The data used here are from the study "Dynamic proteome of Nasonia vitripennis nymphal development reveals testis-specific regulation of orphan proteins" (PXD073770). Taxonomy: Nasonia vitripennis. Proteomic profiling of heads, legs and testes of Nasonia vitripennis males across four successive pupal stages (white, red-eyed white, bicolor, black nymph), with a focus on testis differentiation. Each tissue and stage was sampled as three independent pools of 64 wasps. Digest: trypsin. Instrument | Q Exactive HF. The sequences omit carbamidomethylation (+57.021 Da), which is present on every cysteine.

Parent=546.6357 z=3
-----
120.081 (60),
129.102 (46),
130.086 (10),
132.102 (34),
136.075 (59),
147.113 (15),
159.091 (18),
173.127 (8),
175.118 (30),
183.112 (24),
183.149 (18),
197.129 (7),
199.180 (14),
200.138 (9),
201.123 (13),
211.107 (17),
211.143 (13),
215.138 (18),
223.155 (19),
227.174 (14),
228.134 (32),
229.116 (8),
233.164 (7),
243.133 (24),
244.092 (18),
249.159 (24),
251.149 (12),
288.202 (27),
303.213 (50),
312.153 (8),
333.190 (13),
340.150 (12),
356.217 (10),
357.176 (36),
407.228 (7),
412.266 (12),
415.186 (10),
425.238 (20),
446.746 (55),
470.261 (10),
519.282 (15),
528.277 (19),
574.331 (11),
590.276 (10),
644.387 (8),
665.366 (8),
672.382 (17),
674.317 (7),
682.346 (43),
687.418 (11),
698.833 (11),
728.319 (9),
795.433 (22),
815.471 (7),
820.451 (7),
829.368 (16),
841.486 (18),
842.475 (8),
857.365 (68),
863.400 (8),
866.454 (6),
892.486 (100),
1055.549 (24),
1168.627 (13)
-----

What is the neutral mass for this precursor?
From (m/z − 1.00728) × 3 we get 1636.885 Da.

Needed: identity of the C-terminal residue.
Arginine, written R.

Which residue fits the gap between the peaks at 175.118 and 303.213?
The match is lysine (K): gap 128.095, residue mass 128.095.

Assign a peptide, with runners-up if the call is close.
LNEILYPLYTDKR
Confidence in the match: firm

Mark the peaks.
ion	m/z
immonium Y	136.075
y1	175.118
int PL-CO	183.149
int IL-CO	199.180
a2	200.138
b2-NH3	211.107
int PL	211.143
int EI-CO	215.138
int IL	227.174
b2	228.134
int EI	243.133
int NE	244.092
y2	303.213
b3-NH3	340.150
int EIL	356.217
b3	357.176
y7^2+	446.746
b4	470.261
y4	519.282
y8^2+	528.277
int PLYTD	590.276
y5	682.346
y6	795.433
y7	892.486
y8	1055.549
y9	1168.627

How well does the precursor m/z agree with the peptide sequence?
By calculation the m/z is 546.6348, which means an error of +1.7 ppm.